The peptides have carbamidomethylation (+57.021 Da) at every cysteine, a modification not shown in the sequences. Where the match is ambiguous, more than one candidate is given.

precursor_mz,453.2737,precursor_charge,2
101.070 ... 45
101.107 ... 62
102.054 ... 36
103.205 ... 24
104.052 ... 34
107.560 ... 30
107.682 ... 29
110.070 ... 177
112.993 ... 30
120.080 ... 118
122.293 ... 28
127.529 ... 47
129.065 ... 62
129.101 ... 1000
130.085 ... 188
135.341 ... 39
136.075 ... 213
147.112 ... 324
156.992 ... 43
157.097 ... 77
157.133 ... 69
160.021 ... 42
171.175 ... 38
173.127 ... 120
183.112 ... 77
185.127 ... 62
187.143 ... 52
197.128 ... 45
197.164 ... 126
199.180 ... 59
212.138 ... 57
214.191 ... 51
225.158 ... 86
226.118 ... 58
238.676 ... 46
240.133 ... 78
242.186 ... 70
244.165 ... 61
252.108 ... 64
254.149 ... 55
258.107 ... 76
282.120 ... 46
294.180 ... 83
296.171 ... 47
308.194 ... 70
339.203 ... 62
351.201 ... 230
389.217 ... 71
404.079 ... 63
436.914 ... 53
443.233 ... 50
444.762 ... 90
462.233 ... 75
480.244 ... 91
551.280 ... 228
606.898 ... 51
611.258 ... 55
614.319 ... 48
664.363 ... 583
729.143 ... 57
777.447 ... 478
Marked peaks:
147.112  y1
294.180  y2
351.201  y3
480.244  y4
551.280  y5
664.363  y6
777.447  y7
242.186  b2
129.101  y1-H2O
130.085  y1-NH3
462.233  y4-H2O
225.158  b2-NH3
101.107  a1
214.191  a2
444.762  p-NH3++
157.133  internal LA-CO
185.127  internal LA
258.107  internal AEG
102.054  immonium E
120.080  immonium F
Shortlist:
1. KLLAEGFK (99%)
PTMs: none
Theoretical neutral mass: 904.5382 Da
Precursor mass error: -5.9 ppm
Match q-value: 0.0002
Source protein: Short-chain dehydrogenase/reductase SDR (Fjoh_1840, A5FIU9)
Protein positions: 23-30
Species: Flavobacterium johnsoniae
Order not fixed by the main ion series: none

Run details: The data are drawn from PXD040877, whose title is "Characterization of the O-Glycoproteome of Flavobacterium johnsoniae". The sample originates from Flavobacterium johnsoniae UW101. Recorded for this sample: strain: UW101; material: soluble fraction; extract: SDS-PAGE gel bands, trypsin digest. The peptides result from digestion with trypsin. MS used: Orbitrap Fusion Lumos.